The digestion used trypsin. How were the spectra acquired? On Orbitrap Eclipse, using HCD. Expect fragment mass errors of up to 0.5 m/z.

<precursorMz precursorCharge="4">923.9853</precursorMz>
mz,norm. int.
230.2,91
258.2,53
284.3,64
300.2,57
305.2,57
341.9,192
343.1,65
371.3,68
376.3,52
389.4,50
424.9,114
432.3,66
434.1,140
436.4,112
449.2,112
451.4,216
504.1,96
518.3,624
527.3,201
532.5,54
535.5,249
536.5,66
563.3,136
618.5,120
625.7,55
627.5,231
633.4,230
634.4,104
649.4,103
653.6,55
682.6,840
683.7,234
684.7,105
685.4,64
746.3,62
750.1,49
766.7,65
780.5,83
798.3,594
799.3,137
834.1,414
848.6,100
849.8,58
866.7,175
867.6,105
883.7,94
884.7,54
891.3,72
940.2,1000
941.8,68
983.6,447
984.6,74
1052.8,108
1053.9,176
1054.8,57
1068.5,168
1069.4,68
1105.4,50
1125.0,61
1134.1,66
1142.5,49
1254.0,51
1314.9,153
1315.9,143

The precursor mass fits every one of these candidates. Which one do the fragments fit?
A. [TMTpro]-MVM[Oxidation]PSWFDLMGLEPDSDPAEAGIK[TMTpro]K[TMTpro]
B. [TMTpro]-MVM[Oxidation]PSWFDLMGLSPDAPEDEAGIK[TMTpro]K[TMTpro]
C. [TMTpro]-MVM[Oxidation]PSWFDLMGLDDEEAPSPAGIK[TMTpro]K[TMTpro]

B.

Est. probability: 0.95
Peaks accounted for: b3 = 682.6 | y9++ = 798.3 | b2 = 535.5 | b3 M+1 = 683.7 | y1 = 451.4 | b3++ = 341.9 | y4 = 1053.9 | b5 = 866.7 | y15++ = 1068.5 | b8 = 1314.9 | b8 M+1 = 1315.9 | y5++ = 563.3 | b1 = 436.4 | b6 = 1052.8 | b5 M+1 = 867.6 | b5-H2O = 848.6 | y2 = 883.7 | y11++ = 891.3 | y16++ = 1134.1 | b2 M+1 = 536.5 | y5 = 1125.0 | y4 M+1 = 1054.8 | y2 M+1 = 884.7 | y6 = 1254.0